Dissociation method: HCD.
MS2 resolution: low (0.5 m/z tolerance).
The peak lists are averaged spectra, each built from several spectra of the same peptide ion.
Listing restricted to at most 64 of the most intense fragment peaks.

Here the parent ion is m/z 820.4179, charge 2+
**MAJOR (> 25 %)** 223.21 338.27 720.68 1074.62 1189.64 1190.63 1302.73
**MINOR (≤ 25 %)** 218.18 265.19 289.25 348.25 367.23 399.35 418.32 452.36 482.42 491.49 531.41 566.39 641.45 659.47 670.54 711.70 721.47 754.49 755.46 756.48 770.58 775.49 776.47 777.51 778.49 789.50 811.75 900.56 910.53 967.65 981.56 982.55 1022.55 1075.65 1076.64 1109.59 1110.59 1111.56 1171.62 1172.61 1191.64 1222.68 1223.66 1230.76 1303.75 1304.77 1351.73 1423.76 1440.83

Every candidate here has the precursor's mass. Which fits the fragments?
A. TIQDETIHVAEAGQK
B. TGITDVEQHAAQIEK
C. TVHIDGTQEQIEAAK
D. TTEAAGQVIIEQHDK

C.

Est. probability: 0.99
Assigned peaks: y2 (218.18), y3 (289.25), b3 (338.27), y4 (418.32), y5 (531.41), b5 (566.39), y6-18 (641.45), y6 (659.47), y13(2+) (720.68), y7-18 (770.58), b9 (981.56), b9 M+1 (982.55), y10 (1074.62), y10 M+1 (1075.65), b10 (1109.59), b10 M+1 (1110.59), y11-18 (1171.62), y11-17 (1172.61), y11 (1189.64), y11 M+1 (1190.63), b11 (1222.68), b11 M+1 (1223.66), y12 (1302.73), y12 M+1 (1303.75), b12 (1351.73)